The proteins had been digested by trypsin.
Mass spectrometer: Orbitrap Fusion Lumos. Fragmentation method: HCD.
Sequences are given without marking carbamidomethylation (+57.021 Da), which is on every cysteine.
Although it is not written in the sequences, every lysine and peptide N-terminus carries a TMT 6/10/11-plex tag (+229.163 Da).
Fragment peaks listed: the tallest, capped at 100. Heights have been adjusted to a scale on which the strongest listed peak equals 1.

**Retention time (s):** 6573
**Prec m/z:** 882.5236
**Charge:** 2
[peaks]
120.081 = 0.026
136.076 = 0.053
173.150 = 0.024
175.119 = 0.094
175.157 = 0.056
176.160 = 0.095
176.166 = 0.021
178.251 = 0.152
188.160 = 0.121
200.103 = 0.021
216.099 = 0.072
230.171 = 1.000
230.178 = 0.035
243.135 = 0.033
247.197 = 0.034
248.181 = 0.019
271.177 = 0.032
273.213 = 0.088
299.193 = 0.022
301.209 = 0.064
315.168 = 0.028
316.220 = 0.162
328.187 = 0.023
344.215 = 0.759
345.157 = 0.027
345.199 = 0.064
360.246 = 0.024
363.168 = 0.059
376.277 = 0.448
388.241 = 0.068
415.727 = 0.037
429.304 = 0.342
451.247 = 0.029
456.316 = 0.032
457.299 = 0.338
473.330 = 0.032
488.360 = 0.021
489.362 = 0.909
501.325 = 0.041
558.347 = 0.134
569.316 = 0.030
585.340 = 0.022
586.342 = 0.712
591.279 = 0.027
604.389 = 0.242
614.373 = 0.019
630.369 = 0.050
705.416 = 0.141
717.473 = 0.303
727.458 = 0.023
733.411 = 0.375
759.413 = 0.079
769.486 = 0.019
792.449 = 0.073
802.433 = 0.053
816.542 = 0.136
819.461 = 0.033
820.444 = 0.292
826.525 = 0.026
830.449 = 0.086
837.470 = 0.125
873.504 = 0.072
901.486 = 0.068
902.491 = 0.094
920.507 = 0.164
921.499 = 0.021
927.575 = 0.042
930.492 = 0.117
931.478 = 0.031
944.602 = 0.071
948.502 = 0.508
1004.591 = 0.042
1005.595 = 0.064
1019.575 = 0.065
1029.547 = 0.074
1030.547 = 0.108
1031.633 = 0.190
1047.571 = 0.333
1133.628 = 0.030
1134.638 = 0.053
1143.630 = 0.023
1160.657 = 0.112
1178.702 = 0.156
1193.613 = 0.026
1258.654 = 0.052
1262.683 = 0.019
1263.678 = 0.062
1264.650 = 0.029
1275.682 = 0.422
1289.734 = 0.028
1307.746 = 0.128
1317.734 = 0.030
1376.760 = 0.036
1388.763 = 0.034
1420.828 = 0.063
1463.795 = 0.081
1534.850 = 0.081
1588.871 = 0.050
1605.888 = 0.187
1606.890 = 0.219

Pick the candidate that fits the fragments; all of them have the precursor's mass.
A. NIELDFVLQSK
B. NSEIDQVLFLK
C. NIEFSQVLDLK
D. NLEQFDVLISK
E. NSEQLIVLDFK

The peptide is NIEFSQVLDLK (C). Matched fragment ions of the b and y series: 8 for A, 6 for B, 20 for C, 8 for D and 4 for E.

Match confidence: firm
Matched peaks:
120.08 → imm(F)
216.10 → int(SQ)
230.17 → cleaved tag
243.14 → int(IE)
315.17 → int(SQV)
316.22 → a1
328.19 → int(VLD)
344.22 → b1
345.16 → int(FSQ-H2O)
363.17 → int(FSQ)
376.28 → y1
429.30 → a2
457.30 → b2
489.36 → y2
558.35 → a3
569.32 → b3-NH3
586.34 → b3
604.39 → y3
705.42 → a4
717.47 → y4
733.41 → b4
792.45 → a5
802.43 → b5-H2O
816.54 → y5
820.44 → b5
920.51 → a6
927.58 → y6-NH3
930.49 → b6-H2O
931.48 → b6-NH3
944.60 → y6
948.50 → b6
1019.58 → a7
1030.55 → b7-NH3
1031.63 → y7
1047.57 → b7
1143.63 → b8-NH3
1160.66 → b8
1178.70 → y8
1258.65 → b9-NH3
1275.68 → b9
1289.73 → y9-H2O
1307.75 → y9
1388.76 → b10
1420.83 → y10